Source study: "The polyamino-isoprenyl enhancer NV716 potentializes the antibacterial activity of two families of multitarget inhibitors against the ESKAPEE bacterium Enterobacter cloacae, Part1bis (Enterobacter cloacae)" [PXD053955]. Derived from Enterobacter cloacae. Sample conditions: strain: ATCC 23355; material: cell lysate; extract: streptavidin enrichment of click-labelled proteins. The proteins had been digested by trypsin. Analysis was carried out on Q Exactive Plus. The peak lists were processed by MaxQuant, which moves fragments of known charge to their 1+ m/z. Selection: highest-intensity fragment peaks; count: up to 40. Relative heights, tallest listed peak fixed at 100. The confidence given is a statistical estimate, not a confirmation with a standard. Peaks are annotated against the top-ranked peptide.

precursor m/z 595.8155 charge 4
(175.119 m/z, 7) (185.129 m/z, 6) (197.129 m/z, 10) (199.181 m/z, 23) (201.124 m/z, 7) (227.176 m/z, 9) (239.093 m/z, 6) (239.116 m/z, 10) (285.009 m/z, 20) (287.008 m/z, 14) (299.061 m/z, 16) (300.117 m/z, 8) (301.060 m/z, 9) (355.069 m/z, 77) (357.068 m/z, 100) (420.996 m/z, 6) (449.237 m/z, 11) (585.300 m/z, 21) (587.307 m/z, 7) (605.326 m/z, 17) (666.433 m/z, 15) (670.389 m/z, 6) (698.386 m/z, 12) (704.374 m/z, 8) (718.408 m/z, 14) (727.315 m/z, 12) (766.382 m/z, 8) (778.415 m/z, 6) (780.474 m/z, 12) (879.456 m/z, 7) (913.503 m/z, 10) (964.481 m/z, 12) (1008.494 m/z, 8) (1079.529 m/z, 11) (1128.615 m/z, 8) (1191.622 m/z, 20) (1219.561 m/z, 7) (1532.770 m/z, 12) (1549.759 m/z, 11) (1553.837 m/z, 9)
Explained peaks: 449.24 [y5] | 605.33 [y7] | 718.41 [y8] | 1553.84 [y16] | 585.30 [b5] | 698.39 [b6] | 1549.76 [b14] | 766.38 [b14-18^2+] | 879.46 [b16-18^2+] | 670.39 [a6]
Likeliest peptide: RLEEGLEDGLAHQTLLGVTGSGK, 0.90
Formula: C101H170N30O36
Intensity explained: 20%
Cleavages seen: 7 of 22
Neutral mass: 2379.233 Da